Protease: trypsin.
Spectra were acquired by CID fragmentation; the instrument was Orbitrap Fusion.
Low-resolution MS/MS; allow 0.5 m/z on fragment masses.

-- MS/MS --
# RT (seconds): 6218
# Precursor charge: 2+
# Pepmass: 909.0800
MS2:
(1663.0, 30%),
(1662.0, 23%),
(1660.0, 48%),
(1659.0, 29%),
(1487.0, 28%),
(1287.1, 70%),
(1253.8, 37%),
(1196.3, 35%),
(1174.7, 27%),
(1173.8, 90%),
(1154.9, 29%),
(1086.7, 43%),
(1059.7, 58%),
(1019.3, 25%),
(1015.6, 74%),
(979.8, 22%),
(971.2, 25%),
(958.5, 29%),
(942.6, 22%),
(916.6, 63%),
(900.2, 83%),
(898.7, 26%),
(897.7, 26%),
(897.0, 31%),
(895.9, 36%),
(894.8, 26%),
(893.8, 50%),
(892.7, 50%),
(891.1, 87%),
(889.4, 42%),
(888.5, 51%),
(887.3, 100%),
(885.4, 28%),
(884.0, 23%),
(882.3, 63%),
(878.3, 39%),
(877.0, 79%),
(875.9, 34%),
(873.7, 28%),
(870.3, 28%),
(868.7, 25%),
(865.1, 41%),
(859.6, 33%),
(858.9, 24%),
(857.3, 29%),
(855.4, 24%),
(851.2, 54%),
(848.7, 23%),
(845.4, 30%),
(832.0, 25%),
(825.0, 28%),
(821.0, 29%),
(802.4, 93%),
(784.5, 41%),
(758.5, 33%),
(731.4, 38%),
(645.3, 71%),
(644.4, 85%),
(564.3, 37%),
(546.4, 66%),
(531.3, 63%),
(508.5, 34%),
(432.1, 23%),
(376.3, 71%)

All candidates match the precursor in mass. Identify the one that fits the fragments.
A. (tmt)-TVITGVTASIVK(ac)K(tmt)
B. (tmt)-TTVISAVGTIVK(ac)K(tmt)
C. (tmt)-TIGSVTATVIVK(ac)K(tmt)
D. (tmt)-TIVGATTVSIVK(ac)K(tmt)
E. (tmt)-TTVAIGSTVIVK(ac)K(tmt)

The answer is B, (tmt)-TTVISAVGTIVK(ac)K(tmt). Count of matched b and y ions: 10 for A, 19 for B, 9 for C, 8 for D and 13 for E.

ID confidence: 0.99
Fragment ions:
y1	376.3
y2	546.4
y4	758.5
y5	859.6
y6	916.6
y7	1015.6
y7^2	508.5
y8	1086.7
y9	1173.8
y12	1487.0
b2	432.1
b3	531.3
b4	644.4
b5	731.4
b6	802.4
b8	958.5
b9	1059.7
y6-H2O	898.7
b6-H2O	784.5
b11-H2O	1253.8
p-H2O^2	900.2
y9 13C	1174.7